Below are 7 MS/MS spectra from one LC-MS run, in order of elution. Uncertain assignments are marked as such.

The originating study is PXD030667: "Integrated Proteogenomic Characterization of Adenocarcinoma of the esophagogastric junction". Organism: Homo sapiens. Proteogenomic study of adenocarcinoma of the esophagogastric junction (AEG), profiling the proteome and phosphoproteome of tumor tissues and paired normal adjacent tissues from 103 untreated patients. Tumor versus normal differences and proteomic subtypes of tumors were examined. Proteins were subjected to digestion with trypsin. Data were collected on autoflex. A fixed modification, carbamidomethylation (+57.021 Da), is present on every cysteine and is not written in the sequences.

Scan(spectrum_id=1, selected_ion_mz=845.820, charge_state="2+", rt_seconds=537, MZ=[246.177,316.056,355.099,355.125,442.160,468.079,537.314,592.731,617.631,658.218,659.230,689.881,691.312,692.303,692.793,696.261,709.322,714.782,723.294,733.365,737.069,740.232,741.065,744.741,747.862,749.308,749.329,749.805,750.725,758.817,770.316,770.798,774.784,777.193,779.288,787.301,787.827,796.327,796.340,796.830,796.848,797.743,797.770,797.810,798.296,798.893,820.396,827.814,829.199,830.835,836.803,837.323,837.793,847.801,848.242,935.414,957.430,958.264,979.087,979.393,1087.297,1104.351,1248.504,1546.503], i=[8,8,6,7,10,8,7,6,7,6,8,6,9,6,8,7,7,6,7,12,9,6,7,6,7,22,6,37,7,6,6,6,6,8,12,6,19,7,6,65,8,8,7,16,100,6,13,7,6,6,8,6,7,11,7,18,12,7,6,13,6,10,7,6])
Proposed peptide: S(+79.97)QEDSEDSEDKDVK 70%; SQEDS(+79.97)EDSEDKDVK 25%
The fragments leave the site open.
Peak identities, taking the likeliest candidate: 246.177 y2, 442.160 b4-H3PO4, 658.218 b6-H3PO4, 733.365 y6, 796.830 precursor-H3PO4^2, 820.396 y7, 836.803 precursor-H2O^2, 935.414 y8, 958.264 b8, 1087.297 b9, 1104.351 b10-H3PO4, 1248.504 y11-H2O

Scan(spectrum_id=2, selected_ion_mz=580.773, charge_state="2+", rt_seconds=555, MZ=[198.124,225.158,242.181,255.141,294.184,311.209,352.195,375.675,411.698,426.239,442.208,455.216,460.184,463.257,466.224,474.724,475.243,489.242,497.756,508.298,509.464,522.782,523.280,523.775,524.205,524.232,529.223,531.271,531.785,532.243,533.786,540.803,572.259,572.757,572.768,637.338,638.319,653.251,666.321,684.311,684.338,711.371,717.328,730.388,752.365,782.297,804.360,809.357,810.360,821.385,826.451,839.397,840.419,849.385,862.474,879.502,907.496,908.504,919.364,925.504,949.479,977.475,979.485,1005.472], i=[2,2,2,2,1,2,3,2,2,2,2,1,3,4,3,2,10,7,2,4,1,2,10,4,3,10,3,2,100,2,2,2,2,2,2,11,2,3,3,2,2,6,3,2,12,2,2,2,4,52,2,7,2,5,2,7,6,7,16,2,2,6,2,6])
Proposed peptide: LKS(+79.97)DERPVH 99%
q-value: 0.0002
Stretches of unproven order: none
Peak identities: 225.158 b2-NH3, 255.141 y2, 311.209 b3-H3PO4, 352.195 y3, 460.184 y7^2, 475.243 y8-H3PO4^2, 508.298 y4, 524.205 b4, 524.232 y8^2, 531.785 precursor-H3PO4^2, 572.259 precursor-NH3^2, 572.757 precursor-NH3^2 M+1, 637.338 y5, 653.251 b5, 711.371 b6-H3PO4, 752.365 y6, 809.357 b6, 821.385 y7-H3PO4, 907.496 b8-H3PO4, 908.504 b8-H3PO4 M+1, 919.364 y7, 949.479 y8-H3PO4, 977.475 a8, 1005.472 b8

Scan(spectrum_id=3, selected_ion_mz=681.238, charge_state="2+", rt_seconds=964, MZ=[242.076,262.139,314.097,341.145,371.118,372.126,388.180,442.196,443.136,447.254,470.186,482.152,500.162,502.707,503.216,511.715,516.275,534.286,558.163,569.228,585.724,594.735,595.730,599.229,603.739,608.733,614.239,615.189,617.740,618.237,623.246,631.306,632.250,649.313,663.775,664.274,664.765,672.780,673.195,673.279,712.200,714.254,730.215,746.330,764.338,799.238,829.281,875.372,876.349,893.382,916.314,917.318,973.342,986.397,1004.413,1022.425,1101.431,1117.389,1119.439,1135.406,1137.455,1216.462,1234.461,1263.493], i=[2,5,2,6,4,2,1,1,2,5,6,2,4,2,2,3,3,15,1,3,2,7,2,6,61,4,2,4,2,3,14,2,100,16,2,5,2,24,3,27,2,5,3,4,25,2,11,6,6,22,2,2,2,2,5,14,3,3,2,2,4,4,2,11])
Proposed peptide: GS(+79.97)DEEDDSGKDK 99%
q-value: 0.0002
Stretches of unproven order: G1-S2, G9-K10, D11-K12
Peak identities: 242.076 b3-H3PO4, 262.139 y2, 371.118 b4-H3PO4, 388.180 int(DSGK), 447.254 y4, 500.162 b5-H3PO4, 502.707 y9-H2O^2, 511.715 y9^2, 516.275 y5-H2O, 534.286 y5, 569.228 y10^2, 603.739 y11-H3PO4^2, 615.189 b6-H3PO4, 631.306 y6-H2O, 632.250 precursor-H3PO4^2, 649.313 y6, 730.215 b7-H3PO4, 746.330 y7-H2O, 764.338 y7, 875.372 y8-H2O, 876.349 y8-NH3, 893.382 y8, 1004.413 y9-H2O, 1022.425 y9, 1117.389 b11-H3PO4, 1119.439 y10-H2O, 1137.455 y10

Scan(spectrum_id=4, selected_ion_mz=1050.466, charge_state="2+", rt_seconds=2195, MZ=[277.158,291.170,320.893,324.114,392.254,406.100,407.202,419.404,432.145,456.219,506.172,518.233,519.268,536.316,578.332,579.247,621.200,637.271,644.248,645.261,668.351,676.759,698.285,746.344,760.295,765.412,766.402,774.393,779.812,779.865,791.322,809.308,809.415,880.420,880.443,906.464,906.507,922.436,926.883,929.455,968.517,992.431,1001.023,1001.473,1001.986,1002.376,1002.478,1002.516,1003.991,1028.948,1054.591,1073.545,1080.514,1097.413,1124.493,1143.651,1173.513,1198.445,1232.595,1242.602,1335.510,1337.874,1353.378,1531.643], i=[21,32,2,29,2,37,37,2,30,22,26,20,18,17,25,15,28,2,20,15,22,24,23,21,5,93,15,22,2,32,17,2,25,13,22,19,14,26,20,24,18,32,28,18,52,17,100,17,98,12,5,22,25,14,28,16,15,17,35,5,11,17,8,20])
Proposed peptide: T(+79.97)HSVN(+0.98)GITEEADPTIYSGK 60%; anything else 40%
Peak identities: 291.170 y3, 407.202 b4-H3PO4, 579.247 b6-H3PO4, 668.351 y6, 765.412 y7, 880.443 y8, 922.436 b9-H3PO4, 1001.473 precursor-H3PO4^2, 1002.376 b9-H2O, 1080.514 y10, 1335.510 b12

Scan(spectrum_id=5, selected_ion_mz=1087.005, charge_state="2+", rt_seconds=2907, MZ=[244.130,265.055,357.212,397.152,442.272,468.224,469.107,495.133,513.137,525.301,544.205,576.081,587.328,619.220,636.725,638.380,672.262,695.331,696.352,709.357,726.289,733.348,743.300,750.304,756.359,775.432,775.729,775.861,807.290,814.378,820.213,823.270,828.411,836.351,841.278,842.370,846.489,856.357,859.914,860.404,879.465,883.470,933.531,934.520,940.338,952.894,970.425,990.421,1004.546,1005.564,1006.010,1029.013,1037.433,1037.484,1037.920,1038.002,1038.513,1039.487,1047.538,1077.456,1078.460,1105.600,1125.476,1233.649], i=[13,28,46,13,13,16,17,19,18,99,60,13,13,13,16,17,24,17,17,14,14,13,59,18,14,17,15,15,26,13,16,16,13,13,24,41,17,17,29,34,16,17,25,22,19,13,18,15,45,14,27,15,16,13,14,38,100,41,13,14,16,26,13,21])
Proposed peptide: S(+79.97)PTM(+15.99)EQAVQTASAHLPAPAAV 95%
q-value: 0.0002
Stretches of unproven order: S1-P2, T3-M4, E5-A7, P16-A17, P18-V21
Peak identities: 265.055 b2, 357.212 y4, 495.133 b4-H2O, 513.137 b4, 525.301 y6, 544.205 b5-H3PO4, 638.380 y7, 672.262 b6-H3PO4, 743.300 b7-H3PO4, 775.432 y8, 775.861 b15-H3PO4^2, 823.270 b7-H2O, 841.278 b7, 842.370 b8-H3PO4, 846.489 y9, 859.914 b17-H3PO4^2, 933.531 y10, 940.338 b8, 970.425 b9-H3PO4, 1004.546 y11, 1038.002 precursor-H3PO4^2, 1105.600 y12, 1233.649 y13

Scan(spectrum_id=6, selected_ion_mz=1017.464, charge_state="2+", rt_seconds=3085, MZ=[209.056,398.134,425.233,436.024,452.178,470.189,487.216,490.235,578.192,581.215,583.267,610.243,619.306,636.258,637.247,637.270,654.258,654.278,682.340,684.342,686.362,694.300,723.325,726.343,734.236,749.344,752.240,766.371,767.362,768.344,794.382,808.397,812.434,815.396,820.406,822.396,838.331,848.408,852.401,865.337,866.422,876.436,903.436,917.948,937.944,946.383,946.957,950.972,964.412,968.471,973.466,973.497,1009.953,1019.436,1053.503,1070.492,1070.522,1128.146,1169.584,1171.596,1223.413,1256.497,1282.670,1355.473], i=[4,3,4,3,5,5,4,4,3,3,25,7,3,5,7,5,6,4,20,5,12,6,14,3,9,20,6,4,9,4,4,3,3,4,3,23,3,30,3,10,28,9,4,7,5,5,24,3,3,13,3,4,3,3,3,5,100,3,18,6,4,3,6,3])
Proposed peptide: TT(+79.97)PDQELVPASEPVWER 95%; T(+79.97)TPDQELVPASEPVWER 5%
The fragments leave the site open.
Stretches of unproven order: T1-T2, P3-E6, A10-S11, P13-V14, W15-R17
Peak identities, taking the likeliest candidate: 490.235 y3, 583.267 int(PDQEL), 654.278 b6-H3PO4, 682.340 int(PDQELV), 686.362 y5, 734.236 b6-H2O, 752.240 b6, 767.362 b7-H3PO4, 815.396 y6, 865.337 b7, 866.422 b8-H3PO4, 876.436 y15^2, 917.948 y16-H3PO4^2, 946.383 b8-H2O, 964.412 b8, 968.471 precursor-H3PO4^2, 973.466 y8, 1053.503 y9-NH3, 1070.522 y9, 1169.584 y10, 1282.670 y11

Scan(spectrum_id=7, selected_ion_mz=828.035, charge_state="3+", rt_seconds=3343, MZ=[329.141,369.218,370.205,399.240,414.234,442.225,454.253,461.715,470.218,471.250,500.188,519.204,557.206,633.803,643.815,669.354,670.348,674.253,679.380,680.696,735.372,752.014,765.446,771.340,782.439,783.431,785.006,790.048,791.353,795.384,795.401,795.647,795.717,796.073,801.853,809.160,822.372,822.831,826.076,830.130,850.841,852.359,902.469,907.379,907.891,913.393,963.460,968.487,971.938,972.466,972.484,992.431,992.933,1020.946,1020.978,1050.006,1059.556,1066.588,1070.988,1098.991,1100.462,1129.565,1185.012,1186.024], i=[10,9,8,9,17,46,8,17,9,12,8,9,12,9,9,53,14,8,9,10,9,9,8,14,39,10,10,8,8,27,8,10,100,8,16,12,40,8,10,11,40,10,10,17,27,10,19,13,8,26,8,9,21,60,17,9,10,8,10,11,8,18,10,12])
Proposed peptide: IGDGVGGILGFDALCHSANAGTGS(+79.97)R 75%; IGDGVGGILGFDALCHSANAGT(+79.97)GSR 15%
The fragments leave the site open.
Peak identities, taking the likeliest candidate: 329.141 int(GDGV), 414.234 a5, 442.225 b5, 470.218 y10-H3PO4^2, 500.188 y4, 519.204 y10^2, 557.206 y5, 669.354 b8, 771.340 y23^3, 782.439 b9, 795.384 precursor-H3PO4^3, 801.853 y16-H3PO4^2, 822.372 precursor-NH3^3, 850.841 y16^2, 907.379 y17^2, 963.460 b20^2, 992.431 y19^2, 1020.946 y20^2, 1050.006 y22-H3PO4^2, 1070.988 b23^2, 1098.991 y22^2, 1185.012 y24^2